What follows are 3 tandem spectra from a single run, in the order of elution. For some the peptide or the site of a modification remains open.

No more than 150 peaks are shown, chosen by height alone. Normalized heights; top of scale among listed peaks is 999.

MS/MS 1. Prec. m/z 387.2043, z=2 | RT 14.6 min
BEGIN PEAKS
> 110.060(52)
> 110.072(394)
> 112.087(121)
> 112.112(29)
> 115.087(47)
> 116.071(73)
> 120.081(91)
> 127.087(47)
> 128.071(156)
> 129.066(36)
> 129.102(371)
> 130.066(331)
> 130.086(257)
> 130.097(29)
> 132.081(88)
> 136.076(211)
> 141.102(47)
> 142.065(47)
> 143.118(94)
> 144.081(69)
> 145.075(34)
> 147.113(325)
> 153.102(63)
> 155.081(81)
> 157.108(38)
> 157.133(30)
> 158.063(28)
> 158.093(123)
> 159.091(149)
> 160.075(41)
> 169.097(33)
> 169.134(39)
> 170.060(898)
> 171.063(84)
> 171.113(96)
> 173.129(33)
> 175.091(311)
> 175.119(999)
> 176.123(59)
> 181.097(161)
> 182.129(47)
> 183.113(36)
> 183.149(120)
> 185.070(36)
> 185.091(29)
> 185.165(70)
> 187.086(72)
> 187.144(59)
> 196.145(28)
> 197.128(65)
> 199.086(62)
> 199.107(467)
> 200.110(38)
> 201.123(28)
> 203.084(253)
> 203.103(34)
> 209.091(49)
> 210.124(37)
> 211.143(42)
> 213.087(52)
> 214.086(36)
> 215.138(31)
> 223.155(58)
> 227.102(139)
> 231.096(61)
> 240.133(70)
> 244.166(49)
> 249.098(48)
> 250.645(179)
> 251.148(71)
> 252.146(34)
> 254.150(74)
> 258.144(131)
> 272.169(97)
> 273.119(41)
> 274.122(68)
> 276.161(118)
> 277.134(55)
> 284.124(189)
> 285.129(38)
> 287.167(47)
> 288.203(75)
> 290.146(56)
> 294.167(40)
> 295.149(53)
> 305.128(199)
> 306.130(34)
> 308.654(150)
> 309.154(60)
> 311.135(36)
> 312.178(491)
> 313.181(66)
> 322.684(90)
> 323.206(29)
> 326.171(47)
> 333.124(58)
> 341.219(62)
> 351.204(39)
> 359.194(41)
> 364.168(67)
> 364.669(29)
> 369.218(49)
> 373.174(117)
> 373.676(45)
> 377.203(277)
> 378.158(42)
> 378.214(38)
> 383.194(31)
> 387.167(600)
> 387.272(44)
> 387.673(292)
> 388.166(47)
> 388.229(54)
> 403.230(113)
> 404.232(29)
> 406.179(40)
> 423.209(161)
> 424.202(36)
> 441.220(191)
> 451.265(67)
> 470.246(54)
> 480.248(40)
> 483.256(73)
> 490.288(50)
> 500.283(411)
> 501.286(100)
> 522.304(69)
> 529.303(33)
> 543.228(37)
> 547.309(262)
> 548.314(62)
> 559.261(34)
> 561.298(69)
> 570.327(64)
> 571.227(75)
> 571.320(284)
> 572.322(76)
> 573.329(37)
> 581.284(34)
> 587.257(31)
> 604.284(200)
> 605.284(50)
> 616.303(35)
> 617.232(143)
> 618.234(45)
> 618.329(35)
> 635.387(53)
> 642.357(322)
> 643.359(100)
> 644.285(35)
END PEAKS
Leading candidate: MAAPIDR
Reliability: 0.90
Fragment ions:
175.119,y1
500.283,y4
642.357,y6
175.091,a2
571.320,y5
203.084,b2
250.645,y4^2
158.093,y1-17
112.087,Imm-R-17
403.230,y3
501.286,y4 M+1
643.359,y6 M+1
572.322,y5 M+1
483.256,y4-17
251.148,y4^2 M+1
240.133,int. AAP
274.122,b3
176.123,y1 M+1
290.146,y2
326.171,int. PID
273.119,y2-17
157.108,y1-18
573.329,y5 M+2
404.232,y3 M+1

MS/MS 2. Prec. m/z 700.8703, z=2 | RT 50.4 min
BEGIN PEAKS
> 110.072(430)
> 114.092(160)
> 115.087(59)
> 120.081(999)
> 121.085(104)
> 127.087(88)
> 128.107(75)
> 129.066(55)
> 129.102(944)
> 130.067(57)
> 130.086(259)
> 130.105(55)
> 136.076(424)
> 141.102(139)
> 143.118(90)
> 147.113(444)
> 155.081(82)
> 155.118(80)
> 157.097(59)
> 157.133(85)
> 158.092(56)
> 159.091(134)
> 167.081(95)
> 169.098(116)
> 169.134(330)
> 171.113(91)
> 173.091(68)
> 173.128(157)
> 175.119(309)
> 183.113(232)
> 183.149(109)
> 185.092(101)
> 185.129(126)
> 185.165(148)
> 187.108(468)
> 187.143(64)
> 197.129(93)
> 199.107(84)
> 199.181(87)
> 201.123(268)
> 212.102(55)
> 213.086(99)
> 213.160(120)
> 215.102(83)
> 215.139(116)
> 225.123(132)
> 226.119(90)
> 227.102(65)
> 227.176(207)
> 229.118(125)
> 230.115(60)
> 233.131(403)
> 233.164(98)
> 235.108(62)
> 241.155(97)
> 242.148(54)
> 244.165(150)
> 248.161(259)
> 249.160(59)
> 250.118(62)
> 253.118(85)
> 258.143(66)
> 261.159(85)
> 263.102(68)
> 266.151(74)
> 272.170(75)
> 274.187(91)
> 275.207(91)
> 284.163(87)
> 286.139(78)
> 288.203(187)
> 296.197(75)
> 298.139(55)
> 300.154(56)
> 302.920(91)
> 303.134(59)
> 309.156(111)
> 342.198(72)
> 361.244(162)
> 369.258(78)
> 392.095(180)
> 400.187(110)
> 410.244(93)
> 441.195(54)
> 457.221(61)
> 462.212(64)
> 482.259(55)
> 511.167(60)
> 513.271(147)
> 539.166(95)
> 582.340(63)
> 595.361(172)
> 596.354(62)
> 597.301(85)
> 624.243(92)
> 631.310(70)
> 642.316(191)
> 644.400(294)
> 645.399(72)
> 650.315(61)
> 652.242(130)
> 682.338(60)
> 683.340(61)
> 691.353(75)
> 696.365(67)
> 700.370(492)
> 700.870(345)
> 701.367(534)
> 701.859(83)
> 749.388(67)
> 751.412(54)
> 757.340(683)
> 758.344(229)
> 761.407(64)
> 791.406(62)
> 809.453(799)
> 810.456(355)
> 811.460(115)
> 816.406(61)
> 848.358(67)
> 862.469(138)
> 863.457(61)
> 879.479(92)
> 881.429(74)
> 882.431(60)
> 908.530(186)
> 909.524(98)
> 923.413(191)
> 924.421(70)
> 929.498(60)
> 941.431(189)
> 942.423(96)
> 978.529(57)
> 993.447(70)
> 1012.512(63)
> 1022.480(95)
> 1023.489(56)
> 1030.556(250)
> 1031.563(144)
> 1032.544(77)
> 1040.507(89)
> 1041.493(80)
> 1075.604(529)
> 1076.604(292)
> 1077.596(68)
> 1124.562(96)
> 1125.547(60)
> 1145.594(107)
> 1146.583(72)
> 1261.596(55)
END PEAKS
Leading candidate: (+26)-PEFLEDPSVLTK
Reliability: 0.85
Fragment ions:
120.081,Imm-F
129.102,y1-18
757.340,b6
701.367,precursor^2 M+1
147.113,y1
700.870,precursor^2
644.400,y6
130.086,y1-17
248.161,y2
758.344,b6 M+1
923.413,b8-18
642.316,b5
941.431,b8
361.244,y3
513.271,b4
225.123,a2
400.187,b3
121.085,Imm-F M+1
1022.480,b9-18
284.163,int. PSV
253.118,b2
266.151,int. PSV-18
645.399,y6 M+1
924.421,b8-18 M+1
235.108,b2-18
1023.489,b9-18 M+1
130.105,y1-18 M+1

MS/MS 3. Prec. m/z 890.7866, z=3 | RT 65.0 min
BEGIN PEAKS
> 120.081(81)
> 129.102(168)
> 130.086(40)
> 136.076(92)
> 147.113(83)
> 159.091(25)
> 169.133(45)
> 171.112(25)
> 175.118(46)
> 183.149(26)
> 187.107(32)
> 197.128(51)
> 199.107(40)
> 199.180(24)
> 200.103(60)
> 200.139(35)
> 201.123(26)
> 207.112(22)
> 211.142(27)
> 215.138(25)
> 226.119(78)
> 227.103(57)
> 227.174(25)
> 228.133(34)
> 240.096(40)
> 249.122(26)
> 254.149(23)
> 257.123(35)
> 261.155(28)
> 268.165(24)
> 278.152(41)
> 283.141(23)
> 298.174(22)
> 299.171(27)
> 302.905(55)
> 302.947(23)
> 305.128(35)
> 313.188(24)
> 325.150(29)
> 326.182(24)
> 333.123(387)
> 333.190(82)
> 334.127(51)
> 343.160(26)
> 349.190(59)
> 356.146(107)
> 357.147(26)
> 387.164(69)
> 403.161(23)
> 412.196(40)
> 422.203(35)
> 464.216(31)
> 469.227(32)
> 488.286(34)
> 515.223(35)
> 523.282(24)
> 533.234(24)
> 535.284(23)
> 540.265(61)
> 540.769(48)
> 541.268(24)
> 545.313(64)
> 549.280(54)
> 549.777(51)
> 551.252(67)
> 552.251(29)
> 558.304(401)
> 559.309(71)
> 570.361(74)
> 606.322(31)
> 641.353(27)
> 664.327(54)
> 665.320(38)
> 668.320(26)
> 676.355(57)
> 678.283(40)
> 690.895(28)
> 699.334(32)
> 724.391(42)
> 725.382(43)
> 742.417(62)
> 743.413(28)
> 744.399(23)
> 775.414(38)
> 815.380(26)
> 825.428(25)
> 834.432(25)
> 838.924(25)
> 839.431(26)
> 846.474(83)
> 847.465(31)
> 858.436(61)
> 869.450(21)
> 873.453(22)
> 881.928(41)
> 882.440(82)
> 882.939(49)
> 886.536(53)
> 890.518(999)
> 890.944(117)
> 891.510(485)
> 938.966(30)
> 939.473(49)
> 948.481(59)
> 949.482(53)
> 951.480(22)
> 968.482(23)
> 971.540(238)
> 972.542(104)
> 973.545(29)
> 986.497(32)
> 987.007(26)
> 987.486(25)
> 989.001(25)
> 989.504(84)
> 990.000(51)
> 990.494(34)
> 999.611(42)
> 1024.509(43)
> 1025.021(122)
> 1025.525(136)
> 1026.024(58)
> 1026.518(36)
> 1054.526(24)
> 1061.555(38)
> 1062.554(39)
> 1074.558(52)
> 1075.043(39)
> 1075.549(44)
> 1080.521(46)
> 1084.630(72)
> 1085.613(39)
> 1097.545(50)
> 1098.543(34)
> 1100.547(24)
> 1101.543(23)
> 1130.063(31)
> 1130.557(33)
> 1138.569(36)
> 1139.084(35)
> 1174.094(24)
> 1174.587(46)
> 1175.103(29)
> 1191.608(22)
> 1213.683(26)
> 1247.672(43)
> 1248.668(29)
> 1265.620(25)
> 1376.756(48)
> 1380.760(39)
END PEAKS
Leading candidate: (+26)-TSQENISFETMYDVLSTKPVLNK
Reliability: 0.35
Fragment ions:
129.102,y1-18
136.076,Imm-Y
147.113,y1
120.081,Imm-F
570.361,y5
886.536,y8
1376.756,y12
999.611,y9
130.086,y1-17
187.107,a2
986.497,y17^2
699.334,b6
325.150,b3-18
261.155,y2
343.160,b3
987.007,y17^2 M+1
869.450,y15^2

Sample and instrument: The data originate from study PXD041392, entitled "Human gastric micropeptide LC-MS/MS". The specimen is from Homo sapiens. Sample details: extract: 3-10 kDa ultrafiltration fraction. Enzyme used for proteolysis: trypsin. Acquisition: HCD on Orbitrap Fusion Lumos.